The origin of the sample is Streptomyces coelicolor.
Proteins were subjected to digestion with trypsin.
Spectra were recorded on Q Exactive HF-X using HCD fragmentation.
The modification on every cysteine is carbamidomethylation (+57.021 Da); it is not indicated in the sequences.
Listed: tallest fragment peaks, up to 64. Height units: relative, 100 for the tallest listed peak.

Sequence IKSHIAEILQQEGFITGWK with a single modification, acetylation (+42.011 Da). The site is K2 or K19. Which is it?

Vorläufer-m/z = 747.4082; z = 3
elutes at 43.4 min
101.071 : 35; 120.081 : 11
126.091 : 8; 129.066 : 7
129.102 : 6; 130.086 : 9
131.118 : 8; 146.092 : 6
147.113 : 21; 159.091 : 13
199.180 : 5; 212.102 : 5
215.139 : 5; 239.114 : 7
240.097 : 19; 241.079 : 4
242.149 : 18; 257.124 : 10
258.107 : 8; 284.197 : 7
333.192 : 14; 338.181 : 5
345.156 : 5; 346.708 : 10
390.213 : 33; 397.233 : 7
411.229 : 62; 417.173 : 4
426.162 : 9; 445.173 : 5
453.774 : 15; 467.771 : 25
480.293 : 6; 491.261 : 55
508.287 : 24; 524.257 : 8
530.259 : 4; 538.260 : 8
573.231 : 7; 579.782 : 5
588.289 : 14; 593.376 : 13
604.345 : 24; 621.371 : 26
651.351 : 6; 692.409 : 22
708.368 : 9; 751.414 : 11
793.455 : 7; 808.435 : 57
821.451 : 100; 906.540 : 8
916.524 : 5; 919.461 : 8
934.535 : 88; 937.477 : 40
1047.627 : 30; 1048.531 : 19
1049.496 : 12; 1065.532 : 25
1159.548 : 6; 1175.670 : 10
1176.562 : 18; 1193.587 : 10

Modification at K2 explains b(7)++ at 411.229, b(7) at 821.451 and b(8) at 934.535; modification at K19 does not. The peptide is IK[Acetyl]SHIAEILQQEGFITGWK; the site is K2.

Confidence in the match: secure
Explained peaks: imm(Q) = 101.071; imm(F) = 120.081; imm(K(ac)-NH3) = 126.091; y(1)-H2O = 129.102; y(1)-NH3 = 130.086; y(1) = 147.113; imm(W) = 159.091; internal IT = 215.139; internal QE-H2O = 240.097; internal LQ = 242.149; internal QQ = 257.124; internal QE = 258.107; b(2) = 284.197; y(2) = 333.192; internal SHI = 338.181; internal TGW = 345.156; b(6)++ = 346.708; y(3) = 390.213; b(7)++ = 411.229; b(8)++ = 467.771; a(4) = 480.293; y(4) = 491.261; b(4) = 508.287; y(10)-H2O++ = 588.289; a(5) = 593.376; y(5) = 604.345; b(5) = 621.371; b(6) = 692.409; y(6) = 751.414; a(7) = 793.455; y(7) = 808.435; b(7) = 821.451; a(8) = 906.540; b(8)-H2O = 916.524; y(8)-H2O = 919.461; b(8) = 934.535; y(8) = 937.477; b(9) = 1047.627; y(9) = 1065.532; b(10) = 1175.670; y(10)-NH3 = 1176.562; y(10) = 1193.587